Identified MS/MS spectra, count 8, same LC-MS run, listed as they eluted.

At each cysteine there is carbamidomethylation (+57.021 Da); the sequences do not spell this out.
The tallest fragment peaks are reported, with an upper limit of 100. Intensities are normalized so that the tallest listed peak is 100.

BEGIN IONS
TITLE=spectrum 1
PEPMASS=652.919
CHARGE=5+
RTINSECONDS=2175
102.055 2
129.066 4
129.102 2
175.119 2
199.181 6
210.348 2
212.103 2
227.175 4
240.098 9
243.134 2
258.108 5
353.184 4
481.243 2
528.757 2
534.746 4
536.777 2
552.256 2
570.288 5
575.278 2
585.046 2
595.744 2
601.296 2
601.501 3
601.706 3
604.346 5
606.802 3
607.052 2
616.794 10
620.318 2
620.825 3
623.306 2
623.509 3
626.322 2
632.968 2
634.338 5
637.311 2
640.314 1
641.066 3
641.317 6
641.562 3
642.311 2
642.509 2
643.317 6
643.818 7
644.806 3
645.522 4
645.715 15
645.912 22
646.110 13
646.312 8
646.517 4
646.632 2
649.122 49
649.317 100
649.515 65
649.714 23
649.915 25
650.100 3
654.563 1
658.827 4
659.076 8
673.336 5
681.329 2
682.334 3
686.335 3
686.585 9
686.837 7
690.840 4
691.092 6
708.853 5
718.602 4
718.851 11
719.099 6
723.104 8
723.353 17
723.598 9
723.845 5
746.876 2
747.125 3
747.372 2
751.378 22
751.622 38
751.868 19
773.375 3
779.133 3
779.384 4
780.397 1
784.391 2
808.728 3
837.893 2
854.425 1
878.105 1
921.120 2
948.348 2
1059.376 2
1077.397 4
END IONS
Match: EQLEQAHSHRPSGKEEALCQLQEENRR isolated at M+1 [90%]
PTMs: only the fixed ones
Formula: C132H215N47O48S
Bonds covered: 11 of 26
Ion assignments:
102.055,a1
175.119,y1
240.098,b2-H2O
258.108,b2
353.184,b3-H2O
536.777,y8++
601.296,y25^5
601.501,y25^5 M+1
601.706,y25^5 M+2
616.794,y9++
649.122,parent-H2O^5
649.317,parent-NH3^5
649.515,parent-NH3^5 M+1
649.714,parent-NH3^5 M+2
649.915,parent-NH3^5 M+3
673.336,y10++
708.853,y11++
773.375,y12++
784.391,b14-H2O++
808.728,y20+++
837.893,y13++
854.425,y21+++
878.105,y22+++

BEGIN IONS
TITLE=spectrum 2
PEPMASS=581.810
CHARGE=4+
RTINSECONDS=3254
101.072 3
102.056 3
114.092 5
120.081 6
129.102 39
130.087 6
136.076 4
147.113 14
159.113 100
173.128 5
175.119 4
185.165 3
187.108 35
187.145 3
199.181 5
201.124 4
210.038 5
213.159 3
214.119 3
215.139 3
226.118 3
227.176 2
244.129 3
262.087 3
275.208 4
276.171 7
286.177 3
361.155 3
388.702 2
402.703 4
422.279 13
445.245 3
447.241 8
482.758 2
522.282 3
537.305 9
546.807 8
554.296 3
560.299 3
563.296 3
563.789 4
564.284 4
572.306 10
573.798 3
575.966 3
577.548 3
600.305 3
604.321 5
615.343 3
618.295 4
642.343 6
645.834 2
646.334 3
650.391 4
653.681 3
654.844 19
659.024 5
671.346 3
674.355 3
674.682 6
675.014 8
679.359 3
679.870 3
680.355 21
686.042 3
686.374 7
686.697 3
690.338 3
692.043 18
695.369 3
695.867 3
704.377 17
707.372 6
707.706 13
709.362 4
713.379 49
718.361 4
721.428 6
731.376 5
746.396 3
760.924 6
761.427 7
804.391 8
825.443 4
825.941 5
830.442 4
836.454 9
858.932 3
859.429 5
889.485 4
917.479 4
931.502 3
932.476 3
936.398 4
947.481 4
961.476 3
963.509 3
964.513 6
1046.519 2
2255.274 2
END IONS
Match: SVVNM[Oxidation]KEIVTDKQDALDFKK [99%]
PTMs: oxidation on M5
Formula: C101H170N26O34S
Bonds covered: 19 of 19
Ion assignments:
101.072,imm(Q)
102.056,imm(E)
120.081,imm(F)
129.102,y1-H2O
130.087,y1-NH3
147.113,y1
159.113,a2
173.128,int(VT-CO)
185.165,int(IV-CO)
187.108,b2
201.124,int(VT)
213.159,int(IV)
214.119,int(VN)
244.129,int(DK)
262.087,int(NM[Oxidation])
275.208,y2
276.171,int(FK)
286.177,b3
361.155,int(VNM[Oxidation])
402.703,b7++
422.279,y3
482.758,y8++
537.305,y4
546.807,y9++
577.548,parent-NH3++++
604.321,y10++
642.343,y16+++
645.834,y11-H2O++
646.334,y11-NH3++
650.391,y5
654.844,y11++
680.355,y17+++
695.369,y12-H2O++
695.867,y12-NH3++
704.377,y12++
713.379,y18+++
721.428,y6
746.396,y19+++
760.924,y13++
761.427,y13++ M+1
804.391,b7
825.443,y14++
825.941,y14++ M+1
836.454,y7
889.485,y15++
917.479,b8
947.481,y8-NH3
964.513,y8

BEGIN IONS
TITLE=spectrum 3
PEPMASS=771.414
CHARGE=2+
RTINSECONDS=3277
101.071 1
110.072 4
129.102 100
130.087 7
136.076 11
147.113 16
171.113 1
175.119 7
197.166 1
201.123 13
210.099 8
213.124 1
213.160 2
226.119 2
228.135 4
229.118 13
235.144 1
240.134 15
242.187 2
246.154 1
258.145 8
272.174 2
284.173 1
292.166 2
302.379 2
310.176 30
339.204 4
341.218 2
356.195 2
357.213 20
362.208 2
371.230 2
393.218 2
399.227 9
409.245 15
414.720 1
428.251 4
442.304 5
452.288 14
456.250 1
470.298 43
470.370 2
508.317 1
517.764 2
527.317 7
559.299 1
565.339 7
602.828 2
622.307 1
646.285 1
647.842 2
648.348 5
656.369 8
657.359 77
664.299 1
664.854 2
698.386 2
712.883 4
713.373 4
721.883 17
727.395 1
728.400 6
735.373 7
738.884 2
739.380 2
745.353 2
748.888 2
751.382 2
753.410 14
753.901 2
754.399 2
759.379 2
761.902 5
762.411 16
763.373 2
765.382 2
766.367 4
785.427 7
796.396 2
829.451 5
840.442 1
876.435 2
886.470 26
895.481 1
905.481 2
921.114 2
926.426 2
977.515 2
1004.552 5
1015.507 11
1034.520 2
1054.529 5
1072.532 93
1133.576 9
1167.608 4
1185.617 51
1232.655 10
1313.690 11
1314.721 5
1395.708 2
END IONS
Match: VEKIGEGTYGVVYK [99%]
PTMs: none
Formula: C71H112N16O22
Bonds covered: 13 of 13
Ion assignments:
129.102,y1-H2O
130.087,y1-NH3
136.076,imm(Y)
147.113,y1
171.113,int(IG)
201.123,a2
229.118,b2
240.134,int(EK-H2O)
242.187,int(KI)
258.145,int(EK)
292.166,y2-H2O
310.176,y2
339.204,b3-H2O
357.213,b3
362.208,int(VVY)
371.230,int(EKI)
409.245,y3
428.251,int(EKIG)
442.304,a4
452.288,b4-H2O
470.298,b4
508.317,y4
517.764,b10++
527.317,b5
565.339,y5
648.348,y12-H2O++
656.369,b6
657.359,y12++
712.883,y13-H2O++
713.373,b7
721.883,y13++
728.400,y6
762.411,parent-H2O++
829.451,y7
886.470,y8
1015.507,y9
1034.520,b10
1054.529,y10-H2O
1072.532,y10
1133.576,b11
1167.608,y11-H2O
1185.617,y11
1232.655,b12
1313.690,y12
1395.708,b13

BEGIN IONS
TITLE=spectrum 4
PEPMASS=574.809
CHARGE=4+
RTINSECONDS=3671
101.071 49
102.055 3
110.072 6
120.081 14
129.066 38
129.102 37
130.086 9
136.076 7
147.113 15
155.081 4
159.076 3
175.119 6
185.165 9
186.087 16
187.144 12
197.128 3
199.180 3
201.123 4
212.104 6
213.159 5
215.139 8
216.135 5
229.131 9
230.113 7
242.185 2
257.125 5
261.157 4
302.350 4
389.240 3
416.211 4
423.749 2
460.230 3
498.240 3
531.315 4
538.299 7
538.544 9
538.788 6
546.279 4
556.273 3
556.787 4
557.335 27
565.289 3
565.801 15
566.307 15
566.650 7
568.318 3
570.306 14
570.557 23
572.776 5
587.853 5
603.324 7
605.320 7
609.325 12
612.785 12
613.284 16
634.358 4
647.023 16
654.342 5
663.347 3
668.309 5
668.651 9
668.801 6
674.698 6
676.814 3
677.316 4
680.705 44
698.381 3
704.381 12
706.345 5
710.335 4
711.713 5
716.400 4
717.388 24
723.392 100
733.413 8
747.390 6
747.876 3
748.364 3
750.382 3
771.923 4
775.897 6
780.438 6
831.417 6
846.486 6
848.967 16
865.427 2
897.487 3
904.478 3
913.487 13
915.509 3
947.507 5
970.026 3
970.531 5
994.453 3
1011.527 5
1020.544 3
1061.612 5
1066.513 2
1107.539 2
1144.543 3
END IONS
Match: GAGATLEHQQEISKIKSELEK [99%]
PTMs: none
Formula: C98H166N28O35
Bonds covered: 15 of 20
Ion assignments:
101.071,a2
102.055,imm(E)
110.072,imm(H)
129.066,b2
129.102,y1-H2O
130.086,y1-NH3
147.113,y1
186.087,b3
187.144,int(TL-CO)
197.128,int(TL-H2O)
201.123,int(IS)
212.104,int(GAT-H2O)
215.139,int(TL)
216.135,int(SK)
229.131,a4
230.113,int(GAT)
242.185,int(KI)
257.125,b4
389.240,y3
423.749,y7++
531.315,y9++
566.307,y14+++
570.306,parent-H2O++++
570.557,parent-NH3++++
587.853,y10++
605.320,y5
609.325,y15+++
647.023,y16+++
680.705,y17+++
704.381,y18+++
716.400,y12++
717.388,b20+++
723.392,y19+++
733.413,y6
771.923,y13-NH3++
780.438,y13++
846.486,y7
848.967,y14++
865.427,b9
904.478,y15-H2O++
913.487,y15++
970.026,y16++
970.531,y16++ M+1
1011.527,y17-H2O++
1020.544,y17++
1061.612,y9

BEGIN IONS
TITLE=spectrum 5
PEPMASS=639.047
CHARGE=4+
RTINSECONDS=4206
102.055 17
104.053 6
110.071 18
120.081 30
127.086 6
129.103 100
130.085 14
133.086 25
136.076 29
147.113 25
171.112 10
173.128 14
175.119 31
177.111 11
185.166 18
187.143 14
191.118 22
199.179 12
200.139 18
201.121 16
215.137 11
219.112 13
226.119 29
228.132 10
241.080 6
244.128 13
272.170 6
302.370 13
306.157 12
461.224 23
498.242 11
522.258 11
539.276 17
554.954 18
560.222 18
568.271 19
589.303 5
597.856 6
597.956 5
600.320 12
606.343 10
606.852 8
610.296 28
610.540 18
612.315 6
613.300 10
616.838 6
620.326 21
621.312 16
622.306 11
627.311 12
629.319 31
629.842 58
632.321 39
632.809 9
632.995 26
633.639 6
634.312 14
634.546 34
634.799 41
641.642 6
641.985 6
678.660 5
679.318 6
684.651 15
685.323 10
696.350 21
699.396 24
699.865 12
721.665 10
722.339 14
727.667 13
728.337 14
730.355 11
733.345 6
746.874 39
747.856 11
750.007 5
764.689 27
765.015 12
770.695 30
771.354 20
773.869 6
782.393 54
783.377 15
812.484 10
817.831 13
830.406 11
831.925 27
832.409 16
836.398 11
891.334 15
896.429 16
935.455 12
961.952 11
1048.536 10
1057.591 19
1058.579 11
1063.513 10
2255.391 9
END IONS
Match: DKEEEMEVATQKVDAMRQEMR [99%]
PTMs: none
Formula: C102H173N31O39S3
Bonds covered: 14 of 20
Ion assignments:
102.055,imm(E)
104.053,imm(M)
175.119,y1
226.119,b2-H2O
244.128,b2
306.157,y2
461.224,y7++
498.242,y12+++
554.954,y14+++
568.271,y9++
597.956,y15+++
632.321,y10++
634.546,parent-H2O++++
634.799,parent-NH3++++
641.642,y16+++
684.651,y17+++
696.350,y11++
727.667,y18+++
746.874,y12++
750.007,b19+++
770.695,y19+++
773.869,y13-NH3++
782.393,y13++
831.925,y14++
891.334,b7
896.429,y15++
961.952,y16++

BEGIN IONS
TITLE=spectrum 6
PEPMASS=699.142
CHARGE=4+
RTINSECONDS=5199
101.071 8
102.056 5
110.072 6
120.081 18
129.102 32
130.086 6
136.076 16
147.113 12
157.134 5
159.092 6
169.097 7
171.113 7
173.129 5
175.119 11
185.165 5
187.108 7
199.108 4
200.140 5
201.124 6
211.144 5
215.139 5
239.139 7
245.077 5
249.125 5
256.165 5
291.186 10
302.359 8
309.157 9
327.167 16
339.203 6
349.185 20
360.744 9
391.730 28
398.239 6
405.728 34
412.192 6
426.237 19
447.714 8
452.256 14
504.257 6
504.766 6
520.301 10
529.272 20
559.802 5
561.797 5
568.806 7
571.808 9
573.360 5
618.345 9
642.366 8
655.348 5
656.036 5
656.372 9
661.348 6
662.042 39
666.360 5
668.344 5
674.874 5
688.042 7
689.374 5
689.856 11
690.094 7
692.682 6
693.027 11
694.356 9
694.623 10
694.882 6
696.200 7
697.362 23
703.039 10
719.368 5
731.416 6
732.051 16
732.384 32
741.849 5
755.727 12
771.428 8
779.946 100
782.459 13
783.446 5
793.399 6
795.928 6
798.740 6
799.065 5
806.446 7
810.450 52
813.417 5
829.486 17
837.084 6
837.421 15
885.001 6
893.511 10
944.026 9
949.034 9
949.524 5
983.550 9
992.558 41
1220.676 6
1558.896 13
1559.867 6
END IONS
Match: RKEDPALPTQVPLQYNELKLALEK [99%]
PTMs: none
Formula: C126H209N33O38
Bonds covered: 12 of 23
Ion assignments:
101.071,imm(Q)
102.056,imm(E)
129.102,y1-H2O
130.086,y1-NH3
136.076,imm(Y)
147.113,y1
169.097,int(PA)
171.113,int(PT-CO)
199.108,int(PT)
211.144,int(LP)
245.077,int(ED)
309.157,int(PTQ-H2O)
327.167,int(PTQ)
339.203,int(PLQ)
349.185,b6++
405.728,b7++
426.237,int(PTQV)
520.301,y13+++
529.272,b4
559.802,b10-H2O++
568.806,b10++
573.360,y5
618.345,b11++
662.042,y17+++
666.360,y11-NH3++
674.874,y11++
694.882,parent-NH3++++
697.362,b6
731.416,y12++
771.428,y13-NH3++
779.946,y13++
810.450,b7
829.486,y14++
885.001,y15-NH3++
893.511,y15++
944.026,y16++
983.550,y17-H2O++
992.558,y17++
1220.676,y10
1558.896,y13

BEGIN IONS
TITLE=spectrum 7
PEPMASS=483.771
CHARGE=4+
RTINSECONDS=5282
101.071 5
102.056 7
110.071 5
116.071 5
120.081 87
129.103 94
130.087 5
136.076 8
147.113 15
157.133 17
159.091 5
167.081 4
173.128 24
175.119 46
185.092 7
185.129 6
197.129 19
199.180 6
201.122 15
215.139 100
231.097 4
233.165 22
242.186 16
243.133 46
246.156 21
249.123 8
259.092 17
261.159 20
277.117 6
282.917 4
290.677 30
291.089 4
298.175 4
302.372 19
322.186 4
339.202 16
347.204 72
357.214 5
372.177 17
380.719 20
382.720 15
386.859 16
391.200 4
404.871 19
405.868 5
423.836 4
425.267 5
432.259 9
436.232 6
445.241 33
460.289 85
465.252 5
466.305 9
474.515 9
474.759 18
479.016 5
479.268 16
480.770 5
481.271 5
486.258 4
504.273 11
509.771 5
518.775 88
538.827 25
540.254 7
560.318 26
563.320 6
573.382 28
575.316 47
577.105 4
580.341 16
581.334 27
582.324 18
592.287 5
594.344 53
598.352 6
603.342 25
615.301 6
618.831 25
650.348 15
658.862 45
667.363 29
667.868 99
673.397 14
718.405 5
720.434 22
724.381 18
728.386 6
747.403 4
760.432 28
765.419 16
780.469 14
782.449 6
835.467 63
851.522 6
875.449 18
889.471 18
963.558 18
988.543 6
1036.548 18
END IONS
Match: QLKLDPSIFESLQKER isolated at M+1 [90%]
PTMs: none
Formula: C86H143N23O27
Bonds covered: 10 of 15
Ion assignments:
101.071,a1
102.056,imm(E)
120.081,imm(F)
175.119,y1
233.165,b4-H2O++
290.677,b5-H2O++
298.175,int(PSI)
339.202,b6-H2O++
357.214,int(KLD)
380.719,y6++
382.720,b7-H2O++
432.259,y3
436.232,y7-H2O++
445.241,y7++
466.305,b4-NH3
479.016,parent-H2O++++
479.268,parent-NH3++++
509.771,y8-H2O++
518.775,y8++
560.318,y4
575.316,y9++
580.341,b5-H2O
581.334,b5-NH3
598.352,b5
618.831,y10++
667.363,y11++
667.868,y11++ M+1
673.397,y5
760.432,y6
765.419,b7-NH3
782.449,b7
889.471,y7
1036.548,y8

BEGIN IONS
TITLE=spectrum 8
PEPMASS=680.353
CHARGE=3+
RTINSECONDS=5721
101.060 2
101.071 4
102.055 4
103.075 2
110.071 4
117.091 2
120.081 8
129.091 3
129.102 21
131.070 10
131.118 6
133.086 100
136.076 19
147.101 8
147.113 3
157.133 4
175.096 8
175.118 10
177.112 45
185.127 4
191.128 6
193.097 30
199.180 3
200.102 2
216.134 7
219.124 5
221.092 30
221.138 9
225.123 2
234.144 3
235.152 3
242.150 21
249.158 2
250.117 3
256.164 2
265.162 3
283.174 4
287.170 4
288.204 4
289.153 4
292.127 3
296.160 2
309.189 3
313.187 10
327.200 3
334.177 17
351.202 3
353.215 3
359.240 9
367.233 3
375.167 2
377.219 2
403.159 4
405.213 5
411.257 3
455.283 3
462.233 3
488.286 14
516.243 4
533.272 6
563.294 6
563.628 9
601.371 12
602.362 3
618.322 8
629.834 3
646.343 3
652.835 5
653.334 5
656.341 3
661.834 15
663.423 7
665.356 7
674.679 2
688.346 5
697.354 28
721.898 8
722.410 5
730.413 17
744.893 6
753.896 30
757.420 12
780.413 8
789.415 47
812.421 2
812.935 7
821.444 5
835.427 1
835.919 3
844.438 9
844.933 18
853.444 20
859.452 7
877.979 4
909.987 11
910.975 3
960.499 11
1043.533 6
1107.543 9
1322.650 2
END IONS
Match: GYLQALASKM[Oxidation]TEELEALR [99%]
PTMs: oxidation on M10
Formula: C88H147N23O30S
Bonds covered: 16 of 17
Ion assignments:
101.071,imm(Q)
102.055,imm(E)
136.076,imm(Y)
157.133,int(AL-CO)
175.118,y1
185.127,int(AL)
193.097,a2
200.102,int(QA)
216.134,int(SK)
221.092,b2
242.150,int(LQ)
256.164,int(ALA)
287.170,int(ASK)
288.204,y2
313.187,int(LQA)
334.177,b3
359.240,y3
405.213,int(YLQ)
462.233,b4
488.286,y4
516.243,b5-NH3
533.272,b5
601.371,y5
618.322,y10++
629.834,y11-CH4SO++
652.835,y11-H2O++
653.334,y11-H2O++ M+1
661.834,y11++
665.356,y12-CH4SO++
674.679,parent-NH3+++
688.346,y12-H2O++
697.354,y12++
721.898,y13-CH4SO++
730.413,y6
744.893,y13-H2O++
753.896,y13++
757.420,y14-CH4SO++
780.413,y14-H2O++
789.415,y14++
821.444,y15-CH4SO++
844.438,y15-H2O++
844.933,y15-NH3++
853.444,y15++
859.452,y7
909.987,y16++
960.499,y8
1043.533,y9-CH4SO
1107.543,y9
1322.650,y11

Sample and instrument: Sampled organism(s): Homo sapiens. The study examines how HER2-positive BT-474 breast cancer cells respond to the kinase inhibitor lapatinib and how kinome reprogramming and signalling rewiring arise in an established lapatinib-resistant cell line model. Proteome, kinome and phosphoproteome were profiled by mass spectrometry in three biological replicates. The sample: material: cultured breast cancer cells. Protein cleavage by trypsin. Fragment ions were generated by HCD.